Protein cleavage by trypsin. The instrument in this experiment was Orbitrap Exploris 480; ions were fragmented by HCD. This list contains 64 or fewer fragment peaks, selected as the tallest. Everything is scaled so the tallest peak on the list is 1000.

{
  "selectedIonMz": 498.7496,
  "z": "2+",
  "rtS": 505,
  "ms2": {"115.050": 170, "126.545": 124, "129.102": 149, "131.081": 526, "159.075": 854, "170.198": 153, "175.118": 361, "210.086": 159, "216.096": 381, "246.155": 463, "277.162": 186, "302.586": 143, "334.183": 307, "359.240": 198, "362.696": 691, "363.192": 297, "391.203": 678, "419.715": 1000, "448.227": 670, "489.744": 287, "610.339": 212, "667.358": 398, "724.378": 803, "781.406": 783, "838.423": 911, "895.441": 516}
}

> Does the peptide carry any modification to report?
No, there is none to report.

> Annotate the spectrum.
y10(2+) at 419.715, y10 at 838.423, b2 at 159.075, y8 at 724.378, y9 at 781.406, y8(2+) at 362.696, y9(2+) at 391.203, y11(2+) at 448.227, a2 at 131.081, y11 at 895.441, y2 at 246.155, y7 at 667.358, b3 at 216.096, y1 at 175.118, y7(2+) at 334.183, p-H2O(2+) at 489.744, y6 at 610.339, y3 at 359.240, internal GG at 115.050

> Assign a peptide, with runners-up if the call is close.
1. TGGGGGGGHLAR - very strong, 99%

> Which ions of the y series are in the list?
y1, y2, y3, y6, y7, y8, y9, y10 and y11.

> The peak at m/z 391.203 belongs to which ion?
The signal at m/z 391.203 is annotated y9(2+): the last 9 residues (GGGGGHLAR), charge 2+.

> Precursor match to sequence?
Since the calculated m/z is 498.7521, the error works out to -5.1 ppm.

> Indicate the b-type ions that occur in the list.
b2 and b3.